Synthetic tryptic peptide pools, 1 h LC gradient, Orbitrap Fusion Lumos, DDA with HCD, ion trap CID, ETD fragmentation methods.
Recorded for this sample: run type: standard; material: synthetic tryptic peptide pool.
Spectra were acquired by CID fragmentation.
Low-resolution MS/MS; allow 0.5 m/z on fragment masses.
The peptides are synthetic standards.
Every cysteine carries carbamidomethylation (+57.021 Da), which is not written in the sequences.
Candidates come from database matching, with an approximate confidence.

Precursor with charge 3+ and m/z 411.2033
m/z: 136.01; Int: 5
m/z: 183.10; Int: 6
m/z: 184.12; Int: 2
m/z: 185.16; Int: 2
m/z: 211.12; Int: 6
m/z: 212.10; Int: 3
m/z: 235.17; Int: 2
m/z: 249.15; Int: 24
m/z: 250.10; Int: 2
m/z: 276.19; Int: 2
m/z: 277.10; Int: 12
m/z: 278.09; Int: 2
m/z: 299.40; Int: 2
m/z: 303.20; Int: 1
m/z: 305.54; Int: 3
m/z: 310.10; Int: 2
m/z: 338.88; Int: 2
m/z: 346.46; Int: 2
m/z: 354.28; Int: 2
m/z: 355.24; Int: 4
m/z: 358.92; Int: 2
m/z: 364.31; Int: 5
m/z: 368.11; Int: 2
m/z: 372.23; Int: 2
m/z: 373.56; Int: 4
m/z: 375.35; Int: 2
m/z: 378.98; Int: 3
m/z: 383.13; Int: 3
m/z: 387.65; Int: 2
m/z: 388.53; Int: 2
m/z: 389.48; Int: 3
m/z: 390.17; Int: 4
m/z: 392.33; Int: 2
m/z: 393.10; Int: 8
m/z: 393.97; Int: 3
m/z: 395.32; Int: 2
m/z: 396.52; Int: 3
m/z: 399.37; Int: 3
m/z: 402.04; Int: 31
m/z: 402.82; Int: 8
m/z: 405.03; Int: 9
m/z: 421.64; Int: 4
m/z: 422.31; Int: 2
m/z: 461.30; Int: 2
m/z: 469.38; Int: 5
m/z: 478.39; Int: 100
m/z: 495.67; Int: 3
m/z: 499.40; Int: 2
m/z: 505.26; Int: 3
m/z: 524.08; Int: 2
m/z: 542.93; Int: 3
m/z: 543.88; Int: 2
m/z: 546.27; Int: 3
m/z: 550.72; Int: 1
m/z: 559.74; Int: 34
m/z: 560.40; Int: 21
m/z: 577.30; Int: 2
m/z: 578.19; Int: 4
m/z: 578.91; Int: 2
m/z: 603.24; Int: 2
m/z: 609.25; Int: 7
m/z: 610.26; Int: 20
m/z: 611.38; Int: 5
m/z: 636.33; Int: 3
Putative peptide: IYLDEEGHQK, 0.99
Chemical formula: C54H82N14O19; Intensity explained: 53%; Bonds covered: 4 of 9; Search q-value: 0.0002
What each peak is:
364.31  y6++
421.64  y7++
478.39  y8++
559.74  y9++
277.10  b2
390.17  b3
505.26  b4
402.04  b7-H2O++
249.15  a2
136.01  immonium Y